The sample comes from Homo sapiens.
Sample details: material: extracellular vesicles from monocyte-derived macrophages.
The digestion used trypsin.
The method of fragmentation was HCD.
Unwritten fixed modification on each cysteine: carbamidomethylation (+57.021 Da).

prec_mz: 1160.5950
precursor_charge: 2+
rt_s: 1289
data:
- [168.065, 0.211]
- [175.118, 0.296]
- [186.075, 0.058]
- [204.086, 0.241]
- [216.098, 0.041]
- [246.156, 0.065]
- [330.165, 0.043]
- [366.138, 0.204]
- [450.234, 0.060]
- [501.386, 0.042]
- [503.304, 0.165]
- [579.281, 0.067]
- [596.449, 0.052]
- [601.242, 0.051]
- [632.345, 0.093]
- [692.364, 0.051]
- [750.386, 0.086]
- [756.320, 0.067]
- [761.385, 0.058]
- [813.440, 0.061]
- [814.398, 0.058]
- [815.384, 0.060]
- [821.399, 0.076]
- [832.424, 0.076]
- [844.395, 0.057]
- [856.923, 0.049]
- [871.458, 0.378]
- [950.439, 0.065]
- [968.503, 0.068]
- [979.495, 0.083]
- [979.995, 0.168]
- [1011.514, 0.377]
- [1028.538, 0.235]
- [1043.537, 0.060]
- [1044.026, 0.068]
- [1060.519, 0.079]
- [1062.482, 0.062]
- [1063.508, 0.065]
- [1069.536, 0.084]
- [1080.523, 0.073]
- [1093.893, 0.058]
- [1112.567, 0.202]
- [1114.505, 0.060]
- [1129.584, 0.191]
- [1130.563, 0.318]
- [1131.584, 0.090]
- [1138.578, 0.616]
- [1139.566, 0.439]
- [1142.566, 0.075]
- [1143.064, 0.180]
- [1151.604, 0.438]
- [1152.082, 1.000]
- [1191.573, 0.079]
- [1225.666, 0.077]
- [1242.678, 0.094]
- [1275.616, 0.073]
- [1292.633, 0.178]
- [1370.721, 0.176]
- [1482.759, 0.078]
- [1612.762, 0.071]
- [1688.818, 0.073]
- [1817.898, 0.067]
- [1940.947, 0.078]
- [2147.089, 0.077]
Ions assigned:
175.118,y(1)
246.156,y(2)
503.304,y(4)
632.345,y(5)
761.385,y(6)
832.424,y(7)
1028.538,y(9)
1129.584,y(10)
1242.678,y(11)
1370.721,y(12)
750.386,y(13)++
871.458,y(15)++
979.495,y(17)++
1043.537,y(18)++
450.234,b(4)
579.281,b(5)
692.364,b(6)
821.399,b(7)
950.439,b(8)
1191.573,b(10)
1292.633,b(11)
1688.818,b(15)
1817.898,b(16)
1011.514,y(9)-NH3
1112.567,y(10)-NH3
1225.666,y(11)-NH3
1482.759,y(13)-NH3
1940.947,y(17)-NH3
1275.616,b(11)-NH3
1151.604,prec-H2O++
1152.082,prec-NH3++
330.165,SEL internal
979.995,y(17)++ iso1
Best match: AYKSELEEQLTPVAEETRAR
Probability correct: 99%
Molecular formula: C99H162N28O36
Calculated mass: 2319.1707 Da
Matched intensity: 59%
Backbone bonds with an ion: 16 of 19
Protein: Apolipoprotein E (APOE, P02649)
Species: Homo sapiens
Neutral mass: 2319.175 Da